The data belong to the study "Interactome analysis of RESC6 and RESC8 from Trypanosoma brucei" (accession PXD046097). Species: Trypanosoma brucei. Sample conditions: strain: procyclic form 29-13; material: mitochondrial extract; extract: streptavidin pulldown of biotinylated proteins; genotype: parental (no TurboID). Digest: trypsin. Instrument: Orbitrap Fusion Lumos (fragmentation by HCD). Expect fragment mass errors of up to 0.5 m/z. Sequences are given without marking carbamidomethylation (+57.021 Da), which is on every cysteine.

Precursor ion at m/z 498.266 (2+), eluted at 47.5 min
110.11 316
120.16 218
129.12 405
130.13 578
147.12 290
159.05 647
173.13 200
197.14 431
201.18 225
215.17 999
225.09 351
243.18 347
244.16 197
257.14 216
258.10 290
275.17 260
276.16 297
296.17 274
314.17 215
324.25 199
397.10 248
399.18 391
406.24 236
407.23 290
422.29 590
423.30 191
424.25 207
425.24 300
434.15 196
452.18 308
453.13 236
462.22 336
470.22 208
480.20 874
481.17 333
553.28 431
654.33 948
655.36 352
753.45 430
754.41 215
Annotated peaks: y1 +K = 147.12 | y2 +Q = 275.17 | y3 +F = 422.29 | y4 +M = 553.28 | y5 +T = 654.33 | y6 +V = 753.45 | b2 +EL = 243.18 | y1-H2O = 129.12 | y2-H2O = 257.14 | y2-NH3 = 258.10 | b2-H2O = 225.09 | b3-H2O = 324.25 | b4-H2O = 425.24 | a2 = 215.17 | a3 = 314.17 | immonium F = 120.16 | y3 isotope = 423.30 | y5 isotope = 655.36 | y6 isotope = 754.41
Possible identities:
* ELVTMFQK (0.99)
Calculated mass: 994.5158 Da | Matched intensity: 51% | Protein: phosphoenolpyruvate carboxykinase (ATP) (28H13.455, Q586V2) | Protein positions: 491-498 | Residues whose order the peaks leave open: E1-L2